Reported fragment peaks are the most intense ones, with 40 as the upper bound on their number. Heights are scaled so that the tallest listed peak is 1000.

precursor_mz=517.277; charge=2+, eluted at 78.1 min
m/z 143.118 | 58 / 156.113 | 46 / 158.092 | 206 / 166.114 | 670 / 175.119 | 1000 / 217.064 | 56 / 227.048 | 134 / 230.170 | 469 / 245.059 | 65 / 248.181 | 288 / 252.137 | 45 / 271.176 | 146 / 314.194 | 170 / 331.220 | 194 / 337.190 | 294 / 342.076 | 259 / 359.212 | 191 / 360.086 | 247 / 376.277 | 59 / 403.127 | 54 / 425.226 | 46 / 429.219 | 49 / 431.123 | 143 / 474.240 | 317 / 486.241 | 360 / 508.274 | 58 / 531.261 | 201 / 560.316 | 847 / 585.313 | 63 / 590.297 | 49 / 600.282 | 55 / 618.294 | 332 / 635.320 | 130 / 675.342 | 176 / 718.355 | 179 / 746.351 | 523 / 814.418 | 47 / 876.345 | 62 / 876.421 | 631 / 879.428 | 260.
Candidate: [TMT6plex]-EN[Deamidated]GSQLR
P(correct): 99%
Calculated monoisotopic mass: 1032.5403 Da | Share of listed intensity explained: 54% | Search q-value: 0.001 | Protein match: Endoplasmic reticulum aminopeptidase 1 (ERAP1, Q9NZ08) | Protein positions: 900-906 | Protein's organism: Homo sapiens
Fragment assignments: 158.092 = y1-NH3, 175.119 = y1, 230.170 = tag ion, 271.176 = y2-NH3, 331.220 = a1, 359.212 = b1, 474.240 = b2, 508.274 = p-H2O^2+, 531.261 = b3, 560.316 = y5, 590.297 = a4, 600.282 = b4-H2O, 618.294 = b4, 675.342 = y6, 718.355 = a5, 746.351 = b5

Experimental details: The sample was obtained from Homo sapiens. The digestion used trypsin. Acquired on Q Exactive with HCD.